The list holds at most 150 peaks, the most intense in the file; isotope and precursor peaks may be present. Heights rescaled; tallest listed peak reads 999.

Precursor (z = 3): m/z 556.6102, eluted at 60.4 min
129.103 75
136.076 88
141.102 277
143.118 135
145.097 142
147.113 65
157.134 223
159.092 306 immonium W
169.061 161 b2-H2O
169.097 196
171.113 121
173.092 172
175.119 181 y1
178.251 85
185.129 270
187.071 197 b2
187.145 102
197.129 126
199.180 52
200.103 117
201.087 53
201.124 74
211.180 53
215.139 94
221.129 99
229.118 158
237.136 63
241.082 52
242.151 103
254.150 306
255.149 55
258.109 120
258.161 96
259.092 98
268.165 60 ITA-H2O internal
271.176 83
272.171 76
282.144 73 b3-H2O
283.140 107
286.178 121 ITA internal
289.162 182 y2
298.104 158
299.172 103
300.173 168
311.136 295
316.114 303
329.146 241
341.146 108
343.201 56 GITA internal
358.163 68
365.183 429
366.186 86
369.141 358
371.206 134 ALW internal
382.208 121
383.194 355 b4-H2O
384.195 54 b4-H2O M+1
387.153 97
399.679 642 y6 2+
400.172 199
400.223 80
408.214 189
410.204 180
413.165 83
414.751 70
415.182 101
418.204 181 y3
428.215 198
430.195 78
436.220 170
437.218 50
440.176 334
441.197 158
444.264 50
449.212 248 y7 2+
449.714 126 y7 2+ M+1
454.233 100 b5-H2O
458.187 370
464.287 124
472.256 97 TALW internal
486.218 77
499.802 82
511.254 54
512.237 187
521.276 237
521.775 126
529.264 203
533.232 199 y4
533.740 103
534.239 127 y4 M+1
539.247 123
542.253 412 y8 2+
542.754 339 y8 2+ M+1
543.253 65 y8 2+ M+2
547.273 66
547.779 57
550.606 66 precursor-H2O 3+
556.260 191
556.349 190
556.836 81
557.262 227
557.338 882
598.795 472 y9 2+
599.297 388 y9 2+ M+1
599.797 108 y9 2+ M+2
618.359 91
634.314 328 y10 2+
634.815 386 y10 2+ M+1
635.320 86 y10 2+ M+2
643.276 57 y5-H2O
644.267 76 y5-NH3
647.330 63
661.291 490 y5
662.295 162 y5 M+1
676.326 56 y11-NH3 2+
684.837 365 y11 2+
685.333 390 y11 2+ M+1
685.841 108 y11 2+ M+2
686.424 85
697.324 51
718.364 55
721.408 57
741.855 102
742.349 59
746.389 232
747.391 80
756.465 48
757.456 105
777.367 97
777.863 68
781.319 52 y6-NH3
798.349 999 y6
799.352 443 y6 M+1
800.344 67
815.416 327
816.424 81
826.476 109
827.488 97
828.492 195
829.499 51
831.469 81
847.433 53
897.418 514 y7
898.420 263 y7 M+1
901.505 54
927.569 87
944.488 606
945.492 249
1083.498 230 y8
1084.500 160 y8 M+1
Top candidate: EGITALWVHQDENR (prob. 99%)
PTMs: none
Elemental formula: C72H110N22O24
Theoretical neutral mass: 1666.8063 Da
Mass error: +1.5 ppm
Matched intensity: 41%
Backbone bonds with an ion: 12 of 13
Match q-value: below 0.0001
Precursor neutral mass: 1666.809 Da
Order not shown by the fragments: E1-G2

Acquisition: Sample species: Moorella thermoacetica ATCC 39073. Recorded for this sample: strain: ATCC 39073. Protease for the digest: trypsin. The measurements used Orbitrap Fusion Lumos as the mass spectrometer and HCD for fragmentation.